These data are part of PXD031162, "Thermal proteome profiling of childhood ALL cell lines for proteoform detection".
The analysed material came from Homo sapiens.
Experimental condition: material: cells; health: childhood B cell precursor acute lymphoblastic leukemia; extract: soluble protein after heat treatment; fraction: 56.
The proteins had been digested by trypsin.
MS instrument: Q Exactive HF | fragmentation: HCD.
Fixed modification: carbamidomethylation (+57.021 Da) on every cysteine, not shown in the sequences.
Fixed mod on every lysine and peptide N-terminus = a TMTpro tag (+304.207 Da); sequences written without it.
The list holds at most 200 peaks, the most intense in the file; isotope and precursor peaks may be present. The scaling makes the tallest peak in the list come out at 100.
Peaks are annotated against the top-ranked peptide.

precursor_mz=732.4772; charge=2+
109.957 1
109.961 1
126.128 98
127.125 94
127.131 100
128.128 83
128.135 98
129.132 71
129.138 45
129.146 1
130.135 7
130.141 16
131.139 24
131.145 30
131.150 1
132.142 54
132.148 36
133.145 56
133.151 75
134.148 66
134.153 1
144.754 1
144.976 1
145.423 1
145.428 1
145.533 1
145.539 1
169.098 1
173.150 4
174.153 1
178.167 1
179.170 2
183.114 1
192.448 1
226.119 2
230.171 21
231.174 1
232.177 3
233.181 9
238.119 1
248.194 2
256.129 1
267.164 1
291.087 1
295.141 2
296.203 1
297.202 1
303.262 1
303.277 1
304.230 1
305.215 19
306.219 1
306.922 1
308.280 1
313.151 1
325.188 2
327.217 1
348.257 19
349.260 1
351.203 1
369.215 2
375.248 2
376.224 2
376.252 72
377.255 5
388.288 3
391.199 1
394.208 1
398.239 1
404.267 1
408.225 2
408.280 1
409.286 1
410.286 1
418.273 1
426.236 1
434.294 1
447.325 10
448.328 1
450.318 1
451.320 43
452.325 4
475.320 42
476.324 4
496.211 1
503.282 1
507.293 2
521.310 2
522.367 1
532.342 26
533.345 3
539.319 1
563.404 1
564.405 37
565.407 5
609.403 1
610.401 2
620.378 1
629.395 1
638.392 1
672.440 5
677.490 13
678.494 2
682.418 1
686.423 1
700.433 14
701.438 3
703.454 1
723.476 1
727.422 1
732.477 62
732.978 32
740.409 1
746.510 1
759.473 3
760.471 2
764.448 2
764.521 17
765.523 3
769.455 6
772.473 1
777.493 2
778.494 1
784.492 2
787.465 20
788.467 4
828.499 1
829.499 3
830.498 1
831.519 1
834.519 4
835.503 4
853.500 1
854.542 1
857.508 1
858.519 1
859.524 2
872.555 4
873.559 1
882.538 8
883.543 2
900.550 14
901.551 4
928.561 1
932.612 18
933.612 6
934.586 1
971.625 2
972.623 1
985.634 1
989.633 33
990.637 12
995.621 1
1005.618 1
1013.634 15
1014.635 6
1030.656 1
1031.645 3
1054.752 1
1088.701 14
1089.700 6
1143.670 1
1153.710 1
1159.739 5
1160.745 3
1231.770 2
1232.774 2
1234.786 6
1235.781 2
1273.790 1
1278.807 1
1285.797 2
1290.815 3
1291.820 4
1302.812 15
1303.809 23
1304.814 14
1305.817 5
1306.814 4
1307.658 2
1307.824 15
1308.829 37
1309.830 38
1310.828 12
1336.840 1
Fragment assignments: 451.320 -> y1, 564.405 -> y2, 677.490 -> y3, 764.521 -> y4, 932.612 -> y6, 989.633 -> y7, 1088.701 -> y8, 376.252 -> b1, 475.320 -> b2, 532.342 -> b3, 629.395 -> b4, 700.433 -> b5, 787.465 -> b6, 900.550 -> b7, 1013.634 -> b8, 434.294 -> y1-17, 746.510 -> y4-18, 971.625 -> y7-18, 682.418 -> b5-18, 769.455 -> b6-18, 882.538 -> b7-18, 995.621 -> b8-18, 348.257 -> a1, 447.325 -> a2, 672.440 -> a5, 759.473 -> a6, 872.555 -> a7, 985.634 -> a8, 723.476 -> precursor-18^2+, 732.477 -> precursor^2+, 169.098 -> int PA, 226.119 -> int GPA, 238.119 -> int PAS-18, 256.129 -> int PAS, 313.151 -> int GPAS, 325.188 -> int VGPA, 369.215 -> int PASI, 305.215 -> tag ion, 126.128 -> tag reporter, 127.125 -> tag reporter, 127.131 -> tag reporter, 128.128 -> tag reporter, 128.135 -> tag reporter, 129.132 -> tag reporter, 129.138 -> tag reporter, 130.135 -> tag reporter, 130.141 -> tag reporter, 131.139 -> tag reporter, 131.145 -> tag reporter, 131.150 -> tag reporter, 132.142 -> tag reporter, 132.148 -> tag reporter, 133.145 -> tag reporter, 133.151 -> tag reporter, 134.148 -> tag reporter, 134.153 -> tag reporter, 306.219 -> tag ion isotope, 349.260 -> a1 isotope, 377.255 -> b1 isotope, 448.328 -> a2 isotope, 452.325 -> y1 isotope, 476.324 -> b2 isotope, 533.345 -> b3 isotope, 565.407 -> y2 isotope, 678.494 -> y3 isotope, 701.438 -> b5 isotope, 732.978 -> precursor^2+ isotope, 760.471 -> a6 isotope, 765.523 -> y4 isotope, 788.467 -> b6 isotope, 873.559 -> a7 isotope, 883.543 -> b7-18 isotope, 901.551 -> b7 isotope, 933.612 -> y6 isotope, 972.623 -> y7-18 isotope, 990.637 -> y7 isotope, 1014.635 -> b8 isotope, 1089.700 -> y8 isotope
Leading candidate: AVGPASILK
Confidence: 99%
Alternative assignments: none
Mods: only the fixed ones; Elemental formula: C55[13C]14H120N12[15N]4O17; Calculated monoisotopic mass: 1462.9368 Da; Matched intensity: 83%; Cleavages seen: 8 of 8; Source protein: Zinc finger Ran-binding domain-containing protein 2 (ZRANB2, O95218); Residues the ladder does not order: none